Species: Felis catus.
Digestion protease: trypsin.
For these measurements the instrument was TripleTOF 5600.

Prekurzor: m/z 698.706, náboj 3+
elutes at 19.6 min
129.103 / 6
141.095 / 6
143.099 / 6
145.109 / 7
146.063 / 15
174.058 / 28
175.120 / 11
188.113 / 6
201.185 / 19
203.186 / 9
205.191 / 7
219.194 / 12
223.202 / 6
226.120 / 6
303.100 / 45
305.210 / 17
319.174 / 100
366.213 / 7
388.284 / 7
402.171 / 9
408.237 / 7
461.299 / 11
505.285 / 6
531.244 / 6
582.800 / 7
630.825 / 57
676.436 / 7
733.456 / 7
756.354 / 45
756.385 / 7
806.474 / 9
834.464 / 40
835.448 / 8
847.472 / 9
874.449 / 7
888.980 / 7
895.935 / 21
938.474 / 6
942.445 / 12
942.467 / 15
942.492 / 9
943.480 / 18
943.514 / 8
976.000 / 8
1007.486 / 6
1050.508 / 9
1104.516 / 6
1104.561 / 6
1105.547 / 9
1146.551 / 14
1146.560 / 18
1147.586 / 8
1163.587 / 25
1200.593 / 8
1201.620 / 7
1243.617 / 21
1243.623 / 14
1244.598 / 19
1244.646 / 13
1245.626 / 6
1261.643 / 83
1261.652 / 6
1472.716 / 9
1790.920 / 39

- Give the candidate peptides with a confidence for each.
  [Acetyl]-MEVK[iTRAQ8plex]PPPGRPQPDSGR
Posterior probability: 0.99

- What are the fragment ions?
  * 175.120 = y1+
* 319.174 = y3+
* 531.244 = y5+
* 756.354 = y7+
* 1163.587 = y11+
* 630.825 = y12++
* 174.058 = b1+
* 303.100 = b2+
* 402.171 = b3+
* 834.464 = b4+
* 1146.560 = y11-NH3+
* 1243.617 = y12-NH3+
* 146.063 = a1+
* 806.474 = a4+
* 226.120 = internal PQ
* 408.237 = internal PPGR
* 505.285 = internal PPPGR
* 305.210 = tag ion